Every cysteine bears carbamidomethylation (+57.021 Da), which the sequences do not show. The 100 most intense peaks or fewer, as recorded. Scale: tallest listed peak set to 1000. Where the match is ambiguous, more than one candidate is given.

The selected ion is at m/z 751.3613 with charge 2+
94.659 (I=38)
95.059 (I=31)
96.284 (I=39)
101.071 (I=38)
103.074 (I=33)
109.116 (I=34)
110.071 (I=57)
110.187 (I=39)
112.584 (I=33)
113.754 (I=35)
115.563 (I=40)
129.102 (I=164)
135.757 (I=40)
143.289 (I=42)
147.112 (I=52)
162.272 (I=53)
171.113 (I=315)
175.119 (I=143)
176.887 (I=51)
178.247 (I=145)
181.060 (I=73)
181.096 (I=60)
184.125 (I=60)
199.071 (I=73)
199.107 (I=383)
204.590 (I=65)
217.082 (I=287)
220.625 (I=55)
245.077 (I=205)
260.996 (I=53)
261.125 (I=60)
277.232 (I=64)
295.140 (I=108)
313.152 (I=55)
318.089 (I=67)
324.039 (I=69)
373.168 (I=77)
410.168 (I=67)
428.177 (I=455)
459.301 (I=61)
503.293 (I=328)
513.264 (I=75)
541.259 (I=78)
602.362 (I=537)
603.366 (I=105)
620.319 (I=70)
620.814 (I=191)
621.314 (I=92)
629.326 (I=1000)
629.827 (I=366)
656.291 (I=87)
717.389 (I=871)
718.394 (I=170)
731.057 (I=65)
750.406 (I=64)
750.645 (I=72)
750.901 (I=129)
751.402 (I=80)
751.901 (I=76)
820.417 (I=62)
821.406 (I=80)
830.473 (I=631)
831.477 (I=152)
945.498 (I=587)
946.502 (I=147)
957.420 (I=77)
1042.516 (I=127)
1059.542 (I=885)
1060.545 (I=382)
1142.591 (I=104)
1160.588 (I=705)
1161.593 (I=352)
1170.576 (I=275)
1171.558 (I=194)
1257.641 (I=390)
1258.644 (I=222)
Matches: {"DEPTNDIDVNTLR": 0.99}
Mods: none; Formula: C61H100N18O26; Calculated mass: 1500.7056 Da; Error: +1.6 ppm; Share of listed intensity explained: 77%; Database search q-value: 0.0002; Species: Prevotella intermedia; Measured neutral mass: 1500.708 Da; Order taken from the database: D1-E2, N10-L12
Peak identities:
- internal-PT-CO, 171.113
- y1, 175.119
- internal-PT-H2O, 181.096
- internal-PT, 199.107
- a2, 217.082
- b2, 245.077
- internal-PTN-H2O, 295.140
- internal-PTN, 313.152
- internal-PTND, 428.177
- y4, 503.293
- internal-PTNDI, 541.259
- y5, 602.362
- y5 iso1, 603.366
- y11-H2O++, 620.319
- y11-NH3++, 620.814
- y11-NH3++ iso1, 621.314
- y11++, 629.326
- y11++ iso1, 629.827
- internal-PTNDID, 656.291
- y6, 717.389
- y6 iso1, 718.394
- y7, 830.473
- y7 iso1, 831.477
- y8, 945.498
- y8 iso1, 946.502
- y9-NH3, 1042.516
- y9, 1059.542
- y9 iso1, 1060.545
- y10, 1160.588
- y10 iso1, 1161.593
- y11, 1257.641
- y11 iso1, 1258.644

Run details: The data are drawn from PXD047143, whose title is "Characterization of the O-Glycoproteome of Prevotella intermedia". The material is from Prevotella intermedia ATCC 25611 = DSM 20706. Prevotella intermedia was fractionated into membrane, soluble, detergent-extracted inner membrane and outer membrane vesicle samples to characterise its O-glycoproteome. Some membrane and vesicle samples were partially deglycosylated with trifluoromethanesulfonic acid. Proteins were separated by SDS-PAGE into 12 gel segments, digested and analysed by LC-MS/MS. Experimental condition: strain: ATCC 25611. For digestion, trypsin was used. MS instrument: Orbitrap Fusion Lumos.